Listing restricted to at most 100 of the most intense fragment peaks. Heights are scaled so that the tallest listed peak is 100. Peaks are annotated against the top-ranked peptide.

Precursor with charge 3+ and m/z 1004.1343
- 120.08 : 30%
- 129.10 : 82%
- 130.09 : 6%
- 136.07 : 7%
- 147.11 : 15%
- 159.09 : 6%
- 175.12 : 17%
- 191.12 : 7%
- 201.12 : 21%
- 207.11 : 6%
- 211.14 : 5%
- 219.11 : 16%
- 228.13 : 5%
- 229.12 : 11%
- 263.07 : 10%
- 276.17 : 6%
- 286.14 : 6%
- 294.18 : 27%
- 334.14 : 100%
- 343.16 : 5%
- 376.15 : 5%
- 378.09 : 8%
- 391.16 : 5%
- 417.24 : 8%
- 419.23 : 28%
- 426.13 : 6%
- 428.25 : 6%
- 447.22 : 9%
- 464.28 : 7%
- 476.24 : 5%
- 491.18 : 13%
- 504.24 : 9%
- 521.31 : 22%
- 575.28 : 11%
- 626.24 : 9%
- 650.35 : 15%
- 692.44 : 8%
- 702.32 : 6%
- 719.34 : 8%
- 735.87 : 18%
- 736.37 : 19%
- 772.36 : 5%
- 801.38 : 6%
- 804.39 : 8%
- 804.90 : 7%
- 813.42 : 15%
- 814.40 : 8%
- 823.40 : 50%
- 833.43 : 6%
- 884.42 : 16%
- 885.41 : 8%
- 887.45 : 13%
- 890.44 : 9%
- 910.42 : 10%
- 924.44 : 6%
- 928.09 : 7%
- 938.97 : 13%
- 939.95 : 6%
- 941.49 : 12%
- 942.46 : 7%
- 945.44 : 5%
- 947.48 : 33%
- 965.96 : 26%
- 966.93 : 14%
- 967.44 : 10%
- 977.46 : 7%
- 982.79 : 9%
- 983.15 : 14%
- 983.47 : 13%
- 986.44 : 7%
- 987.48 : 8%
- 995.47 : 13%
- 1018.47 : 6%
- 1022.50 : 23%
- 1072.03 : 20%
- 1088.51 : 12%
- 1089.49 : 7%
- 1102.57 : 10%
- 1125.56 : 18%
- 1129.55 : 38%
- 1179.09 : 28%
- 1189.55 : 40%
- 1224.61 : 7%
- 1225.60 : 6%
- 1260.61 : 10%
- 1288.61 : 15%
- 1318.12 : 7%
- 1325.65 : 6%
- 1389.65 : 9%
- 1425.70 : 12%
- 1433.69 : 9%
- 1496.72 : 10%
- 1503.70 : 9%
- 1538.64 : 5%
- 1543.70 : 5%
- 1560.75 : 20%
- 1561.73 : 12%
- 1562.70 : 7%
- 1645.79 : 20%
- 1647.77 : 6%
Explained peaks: 175.12 -> y1 | 1102.57 -> y10 | 884.42 -> y15²⁺ | 965.96 -> y16²⁺ | 1022.50 -> y17²⁺ | 1072.03 -> y18²⁺ | 1129.55 -> y19²⁺ | 1179.09 -> y20²⁺ | 1260.61 -> y21²⁺ | 1318.12 -> y22²⁺ | 928.09 -> y23³⁺ | 229.12 -> b2 | 376.15 -> b3 | 491.18 -> b4 | 1189.55 -> b20²⁺ | 201.12 -> a2 | 286.14 -> STP internal | 378.09 -> DM[Oxidation]D internal | 136.07 -> immonium Y
Interpretation: LDM[Oxidation]DYVDVLYC[Carbamidomethyl]HRPDASTPIEETVR (prob. 99%)
Formula: C129H200N34O45S2
Theoretical neutral mass: 3009.3848 Da
Mass error: -1.2 ppm
Cleavages seen: 12 of 24
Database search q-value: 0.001
From protein: Probable voltage-gated potassium channel subunit beta (KAB1, O23016)
Location: 111-135
Species: Arabidopsis thaliana
Measured neutral mass: 3009.381 Da
Order not fixed by the main ion series: L1-D2, C11-D15, A16-I20, E21-V24

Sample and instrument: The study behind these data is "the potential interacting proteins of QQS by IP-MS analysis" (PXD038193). Taxonomy: Arabidopsis thaliana. Recorded for this sample: material: anthers; time: flower stage 12-15; genotype: QQS overexpression (35S:QQS-Flag); extract: anti-FLAG immunoprecipitation. Cleaved with trypsin. Setup: LTQ, HCD.